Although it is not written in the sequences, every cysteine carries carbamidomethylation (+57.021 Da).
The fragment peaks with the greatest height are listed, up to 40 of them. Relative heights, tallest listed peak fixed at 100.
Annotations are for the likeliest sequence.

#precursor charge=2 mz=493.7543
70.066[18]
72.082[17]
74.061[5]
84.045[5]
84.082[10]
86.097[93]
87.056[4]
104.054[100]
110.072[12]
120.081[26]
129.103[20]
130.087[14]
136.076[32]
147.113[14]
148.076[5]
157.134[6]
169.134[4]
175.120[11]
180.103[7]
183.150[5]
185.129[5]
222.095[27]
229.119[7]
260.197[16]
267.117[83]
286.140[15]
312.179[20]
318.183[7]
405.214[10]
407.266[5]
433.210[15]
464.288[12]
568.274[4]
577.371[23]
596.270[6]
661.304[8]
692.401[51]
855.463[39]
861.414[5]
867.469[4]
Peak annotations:
immonium M 104.054
immonium L/I 86.097
a2 267.117
y6 692.401
y7 855.463
immonium Y 136.076
immonium F 120.081
y5 577.371
y1-H2O 129.103
y2 260.197
int. DLG 286.140
int. DLGF 433.210
y1 147.113
y1-NH3 130.087
y4 464.288
immonium K-NH3 84.082
int. DL 229.119
int. LGF 318.183
y3 407.266
Rank 1: MYDLGFIK 99%
Modifications: none
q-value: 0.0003
Protein: ATP-dependent RNA helicase RhlB (rhlB, A0AB37VP67)
Residues: 170-177
Measured neutral mass: 985.494 Da
Residues the ladder does not order: none

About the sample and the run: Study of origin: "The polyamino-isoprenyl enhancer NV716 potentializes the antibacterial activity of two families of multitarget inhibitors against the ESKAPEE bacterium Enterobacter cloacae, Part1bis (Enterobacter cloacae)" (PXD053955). The origin of the sample is Enterobacter cloacae. Conditions of this sample: strain: ATCC 23355; material: cell lysate; extract: streptavidin enrichment of click-labelled proteins. Protease used: trypsin. The spectra were recorded on Q Exactive Plus. Charge deconvolution was applied to those fragments whose charge was readable.